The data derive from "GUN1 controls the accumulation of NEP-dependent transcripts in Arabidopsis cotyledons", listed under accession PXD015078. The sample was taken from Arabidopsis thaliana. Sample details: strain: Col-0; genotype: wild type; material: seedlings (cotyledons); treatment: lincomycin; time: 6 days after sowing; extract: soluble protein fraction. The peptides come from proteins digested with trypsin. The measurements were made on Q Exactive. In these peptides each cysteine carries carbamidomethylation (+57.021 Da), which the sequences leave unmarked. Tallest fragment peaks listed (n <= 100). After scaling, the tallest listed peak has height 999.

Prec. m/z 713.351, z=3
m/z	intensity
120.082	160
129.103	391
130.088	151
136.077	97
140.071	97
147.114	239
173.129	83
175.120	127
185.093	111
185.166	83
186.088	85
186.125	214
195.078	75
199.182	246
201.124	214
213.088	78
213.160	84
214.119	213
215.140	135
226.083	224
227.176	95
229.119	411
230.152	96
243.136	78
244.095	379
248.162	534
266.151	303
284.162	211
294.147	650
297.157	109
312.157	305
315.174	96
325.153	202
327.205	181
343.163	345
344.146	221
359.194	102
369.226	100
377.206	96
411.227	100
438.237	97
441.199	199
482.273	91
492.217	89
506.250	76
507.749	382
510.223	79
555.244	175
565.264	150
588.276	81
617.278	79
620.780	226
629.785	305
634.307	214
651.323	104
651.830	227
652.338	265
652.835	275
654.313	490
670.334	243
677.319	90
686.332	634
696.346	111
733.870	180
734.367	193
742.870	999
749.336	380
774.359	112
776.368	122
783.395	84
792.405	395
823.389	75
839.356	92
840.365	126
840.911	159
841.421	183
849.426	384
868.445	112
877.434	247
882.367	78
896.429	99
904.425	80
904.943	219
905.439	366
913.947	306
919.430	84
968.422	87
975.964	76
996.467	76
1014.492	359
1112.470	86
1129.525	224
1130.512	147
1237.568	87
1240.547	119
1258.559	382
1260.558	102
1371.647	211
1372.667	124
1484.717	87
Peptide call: [-17.0265]-QTVENVLIEDHKDQEETK, probability 0.99
Mods: cyclisation to pyroglutamate on the N-terminus | Chemical formula: C90H144N24O36 | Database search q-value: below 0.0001 | Neutral mass: 2137.031 Da | Order not fixed by the main ion series: Q1-T2
Marked peaks: y_1-H2O at 129.103, y_1-NH3 at 130.088, y_1 at 147.114, int. TV-CO at 173.129, a_2 at 185.093, int. VL-CO at 185.166, int. NV-CO at 186.125, b_2-H2O at 195.078, int. LI-CO at 199.182, int. TV at 201.124, b_2 at 213.088, int. VL at 213.160, int. NV at 214.119, int. IE-CO at 215.140, int. EN-H2O at 226.083, int. LI at 227.176, int. VE at 229.119, y_2-H2O at 230.152, int. IE at 243.136, int. EN at 244.095, y_2 at 248.162, a_3 at 284.162, b_3-H2O at 294.147, b_3 at 312.157, int. VEN-H2O at 325.153, int. NVL at 327.205, int. VEN at 343.163, y_3-H2O at 359.194, y_3 at 377.206, b_4 at 441.199, y_4 at 506.250, y_8^2+ at 507.749, b_5 at 555.244, y_9^2+ at 565.264, y_5-NH3 at 617.278, y_10-H2O^2+ at 620.780, y_10^2+ at 629.785, y_5 at 634.307, b_6 at 654.313, y_11-H2O^2+ at 677.319, y_11^2+ at 686.332, y_12-H2O^2+ at 733.870, y_12-H2O^2+ iso1 at 734.367, y_12^2+ at 742.870, y_6 at 749.336, y_13-H2O^2+ at 783.395, y_13^2+ at 792.405, y_14-NH3^2+ at 840.911, y_14^2+ at 849.426, y_7 at 877.434, y_15-H2O^2+ at 904.943, y_15-NH3^2+ at 905.439, y_15^2+ at 913.947, b_17^2+ at 996.467, y_8 at 1014.492, y_9 at 1129.525, y_10-H2O at 1240.547, y_10 at 1258.559, y_11 at 1371.647